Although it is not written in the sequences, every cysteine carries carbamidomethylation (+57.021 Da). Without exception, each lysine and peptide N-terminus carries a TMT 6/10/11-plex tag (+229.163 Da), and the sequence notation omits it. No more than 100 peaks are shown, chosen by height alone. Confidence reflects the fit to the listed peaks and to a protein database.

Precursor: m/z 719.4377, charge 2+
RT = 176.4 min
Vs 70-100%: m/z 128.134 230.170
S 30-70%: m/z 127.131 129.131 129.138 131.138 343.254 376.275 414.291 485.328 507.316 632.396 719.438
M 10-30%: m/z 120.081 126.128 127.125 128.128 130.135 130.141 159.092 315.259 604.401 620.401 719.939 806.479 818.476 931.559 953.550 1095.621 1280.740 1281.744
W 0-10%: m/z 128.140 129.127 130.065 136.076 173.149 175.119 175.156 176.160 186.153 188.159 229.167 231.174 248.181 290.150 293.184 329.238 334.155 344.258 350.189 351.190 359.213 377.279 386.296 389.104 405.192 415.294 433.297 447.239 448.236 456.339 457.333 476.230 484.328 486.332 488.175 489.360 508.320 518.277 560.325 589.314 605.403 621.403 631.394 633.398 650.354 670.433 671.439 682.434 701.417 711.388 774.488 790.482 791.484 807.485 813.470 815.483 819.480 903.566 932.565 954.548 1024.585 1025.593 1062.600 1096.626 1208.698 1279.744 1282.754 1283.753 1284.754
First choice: LAAFWLMK (99%)
Molecular formula: C65[13C]8H114N12[15N]2O13S
Source protein: Regulator of microtubule dynamics protein 1 (RMDN1, Q96DB5)
Position in protein: 278-285
Measured neutral mass: 1436.861 Da
What each peak is: 230.17 (intact tag) | 128.13 (tag reporter) | 719.44 (precursor(2+)) | 485.33 (b3) | 414.29 (b2) | 632.40 (b4) | 129.13 (tag reporter) | 127.13 (tag reporter) | 129.14 (tag reporter) | 343.25 (b1) | 131.14 (tag reporter) | 376.28 (y1) | 507.32 (y2) | 126.13 (tag reporter) | 620.40 (y3) | 130.14 (tag reporter) | 818.48 (b5) | 130.14 (tag reporter) | 806.48 (y4) | 128.13 (tag reporter) | 315.26 (a1) | 719.94 (precursor(2+) iso1) | 931.56 (b6) | 159.09 (W immonium) | 953.55 (y5) | 1095.62 (y7) | 604.40 (a4) | 120.08 (F immonium) | 127.13 (tag reporter) | 790.48 (a5) | 1024.59 (y6) | 386.30 (a2) | 457.33 (a3) | 633.40 (b4 iso1) | 486.33 (b3 iso1) | 807.49 (y4 iso1) | 1096.63 (y7 iso1) | 377.28 (y1 iso1) | 1062.60 (b7) | 819.48 (b5 iso1) | 231.17 (intact tag iso1) | 415.29 (b2 iso1) | 334.16 (internal FW) | 508.32 (y2 iso1) | 344.26 (b1 iso1) | 1025.59 (y6 iso1) | 405.19 (internal AFW) | 447.24 (internal FWL) | 932.57 (b6 iso1) | 903.57 (a6) | 791.48 (a5 iso1) | 954.55 (y5 iso1) | 476.23 (internal AAFW) | 290.15 (internal AAF) | 129.13 (tag reporter) | 518.28 (internal AFWL) | 621.40 (y3 iso1) | 605.40 (a4 iso1) | 128.14 (tag reporter)

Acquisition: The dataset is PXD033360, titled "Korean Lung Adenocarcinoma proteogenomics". The sample comes from Homo sapiens. Conditions of this sample: material: lung tissue; clinical group: never-smoker lung adenocarcinoma without EGFR or ALK alteration; extract: tryptic peptides, high-pH reversed-phase fraction, global proteome; fraction: 18. The digestion used trypsin. For these measurements the instrument was Q Exactive and fragmentation was done by HCD.